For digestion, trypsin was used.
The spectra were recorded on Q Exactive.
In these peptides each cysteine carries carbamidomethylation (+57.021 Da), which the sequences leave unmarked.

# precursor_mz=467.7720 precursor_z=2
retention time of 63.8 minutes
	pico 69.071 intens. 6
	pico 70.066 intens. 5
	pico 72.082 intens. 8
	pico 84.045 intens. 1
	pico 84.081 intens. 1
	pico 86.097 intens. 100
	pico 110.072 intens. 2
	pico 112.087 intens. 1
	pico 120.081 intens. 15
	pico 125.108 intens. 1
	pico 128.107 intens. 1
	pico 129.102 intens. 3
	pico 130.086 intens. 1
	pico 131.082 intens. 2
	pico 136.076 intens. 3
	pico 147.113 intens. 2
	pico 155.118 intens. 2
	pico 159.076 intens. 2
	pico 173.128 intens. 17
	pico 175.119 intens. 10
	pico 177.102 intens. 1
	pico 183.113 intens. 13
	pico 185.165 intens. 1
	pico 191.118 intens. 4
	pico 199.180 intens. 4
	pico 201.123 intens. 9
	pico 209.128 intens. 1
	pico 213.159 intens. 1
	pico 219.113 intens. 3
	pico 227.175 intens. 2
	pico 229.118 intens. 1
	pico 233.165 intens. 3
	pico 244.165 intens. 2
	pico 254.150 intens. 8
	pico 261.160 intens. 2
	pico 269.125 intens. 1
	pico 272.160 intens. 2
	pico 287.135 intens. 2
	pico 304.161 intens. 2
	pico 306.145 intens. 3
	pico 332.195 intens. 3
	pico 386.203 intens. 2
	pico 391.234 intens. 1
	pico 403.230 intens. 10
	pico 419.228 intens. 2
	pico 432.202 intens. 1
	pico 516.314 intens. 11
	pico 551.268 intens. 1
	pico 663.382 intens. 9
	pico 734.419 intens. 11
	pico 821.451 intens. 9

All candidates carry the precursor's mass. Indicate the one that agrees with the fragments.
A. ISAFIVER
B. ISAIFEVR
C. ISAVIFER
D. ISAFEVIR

Option A: ISAFIVER. The number of matched b and y ions is 11 for A, 8 for B, 8 for C and 9 for D.

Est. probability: 99%
Assigned peaks:
- imm V, 72.08
- imm E-H2O, 84.05
- imm L/I, 86.10
- imm R-NH3, 112.09
- imm F, 120.08
- SA-CO internal, 131.08
- SA internal, 159.08
- a2, 173.13
- y1, 175.12
- b2-H2O, 183.11
- IV-CO internal, 185.17
- AF-CO internal, 191.12
- b2, 201.12
- IV internal, 213.16
- AF internal, 219.11
- VE internal, 229.12
- FI-CO internal, 233.17
- a3, 244.17
- b3-H2O, 254.15
- FI internal, 261.16
- b3, 272.16
- y2-NH3, 287.14
- y2, 304.16
- SAF internal, 306.15
- y5^2, 332.20
- y3-NH3, 386.20
- a4, 391.23
- y3, 403.23
- b4, 419.23
- y4, 516.31
- y5, 663.38
- y6, 734.42
- y7, 821.45